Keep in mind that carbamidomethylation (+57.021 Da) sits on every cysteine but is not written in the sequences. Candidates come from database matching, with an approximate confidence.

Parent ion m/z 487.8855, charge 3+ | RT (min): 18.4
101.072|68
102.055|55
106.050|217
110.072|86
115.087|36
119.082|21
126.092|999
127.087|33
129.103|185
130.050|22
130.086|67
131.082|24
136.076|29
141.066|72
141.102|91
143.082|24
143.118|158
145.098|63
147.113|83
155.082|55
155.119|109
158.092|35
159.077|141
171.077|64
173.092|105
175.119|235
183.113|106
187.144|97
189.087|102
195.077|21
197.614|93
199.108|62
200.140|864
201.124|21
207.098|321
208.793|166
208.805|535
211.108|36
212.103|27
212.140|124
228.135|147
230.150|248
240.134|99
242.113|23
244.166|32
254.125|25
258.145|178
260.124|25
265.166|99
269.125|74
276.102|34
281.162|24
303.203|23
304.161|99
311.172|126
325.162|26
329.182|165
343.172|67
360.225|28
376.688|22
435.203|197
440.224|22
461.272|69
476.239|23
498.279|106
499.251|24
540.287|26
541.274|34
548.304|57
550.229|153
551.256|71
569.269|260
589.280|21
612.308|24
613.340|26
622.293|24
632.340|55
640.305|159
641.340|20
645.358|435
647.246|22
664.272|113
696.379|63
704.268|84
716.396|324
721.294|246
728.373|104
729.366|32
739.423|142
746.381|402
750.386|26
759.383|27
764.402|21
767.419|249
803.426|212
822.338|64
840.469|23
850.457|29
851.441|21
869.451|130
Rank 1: ERGPEATGNDMER
P(correct): 0.99
Modified residues: none
Chemical formula: C56H92N20O24S
Monoisotopic mass: 1460.6314 Da
Mass error: +2.2 ppm
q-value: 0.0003
Precursor neutral mass: 1460.635 Da
Annotation: 102.055 -> a1, 158.092 -> y1-NH3, 175.119 -> y1, 212.103 -> b4-NH3²⁺, 269.125 -> b2-NH3, 304.161 -> y2, 325.162 -> b3-H2O, 343.172 -> b3, 435.203 -> y3, 440.224 -> b4, 541.274 -> a5, 550.229 -> y4, 551.256 -> b5-H2O, 569.269 -> b5, 612.308 -> a6, 622.293 -> b6-H2O, 640.305 -> b6, 647.246 -> y5-NH3, 664.272 -> y5, 704.268 -> y6-NH3, 721.294 -> y6, 822.338 -> y7

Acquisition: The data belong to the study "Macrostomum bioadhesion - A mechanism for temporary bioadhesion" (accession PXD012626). The sample analysed here came from Macrostomum lignano. Experimental condition: strain: DV1; material: tail tissue; extract: deglycosylated. The protein sample was treated with trypsin for digestion. Spectra from Q Exactive, fragmentation method HCD.